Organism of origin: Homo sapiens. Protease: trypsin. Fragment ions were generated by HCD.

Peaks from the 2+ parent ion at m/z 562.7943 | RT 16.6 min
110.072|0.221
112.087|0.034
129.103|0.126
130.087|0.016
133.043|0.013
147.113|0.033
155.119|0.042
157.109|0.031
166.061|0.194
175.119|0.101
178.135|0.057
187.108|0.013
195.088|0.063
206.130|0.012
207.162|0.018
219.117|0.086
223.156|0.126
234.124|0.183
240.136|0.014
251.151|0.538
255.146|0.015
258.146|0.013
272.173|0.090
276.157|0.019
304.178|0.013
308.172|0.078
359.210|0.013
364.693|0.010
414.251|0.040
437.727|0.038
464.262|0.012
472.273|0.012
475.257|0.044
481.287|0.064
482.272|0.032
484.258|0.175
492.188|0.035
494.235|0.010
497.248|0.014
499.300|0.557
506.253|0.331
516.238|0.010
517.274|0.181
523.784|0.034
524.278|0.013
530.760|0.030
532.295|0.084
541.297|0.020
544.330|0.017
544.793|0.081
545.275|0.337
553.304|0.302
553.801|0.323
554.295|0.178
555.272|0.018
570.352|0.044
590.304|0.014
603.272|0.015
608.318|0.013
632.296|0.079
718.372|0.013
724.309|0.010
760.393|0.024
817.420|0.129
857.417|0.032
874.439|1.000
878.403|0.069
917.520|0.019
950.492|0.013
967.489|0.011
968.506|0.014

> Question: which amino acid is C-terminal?
It is arginine (R).

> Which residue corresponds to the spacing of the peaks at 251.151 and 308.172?
Observed difference: 57.021. Matching residue: glycine (G). Residue mass: 57.021.

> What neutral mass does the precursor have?
Computed: 1123.574 Da. Method: (m/z − 1.00728) × 2.

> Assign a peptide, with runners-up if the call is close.
LHGGKDSASPR
Probability: 99%

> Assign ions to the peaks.
175.119 (y1 +R), 272.173 (y2 +P), 359.210 (y3 +S), 517.274 (y5 +SA), 632.296 (y6 +D), 760.393 (y7 +K), 817.420 (y8 +G), 874.439 (y9 +G), 437.727 (y9^2), 506.253 (y10^2 +H), 251.151 (b2 +LH), 308.172 (b3 +G), 608.318 (b6 +GKD), 157.109 (y1-18), 255.146 (y2-17), 857.417 (y9-17), 497.248 (y10-18^2), 590.304 (b6-18), 223.156 (a2), 195.088 (HG internal), 110.072 (imm. H), 112.087 (imm. R-17)

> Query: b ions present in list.
b2, b3 and b6.

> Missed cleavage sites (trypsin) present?
Cleavage was missed after K5, for a total of 1.

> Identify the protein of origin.
DNA topoisomerase 2-alpha (TOP2A, P11388), residues 794 to 804.

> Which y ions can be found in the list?
y1, y2, y3, y5, y6, y7, y8, y9 and y10.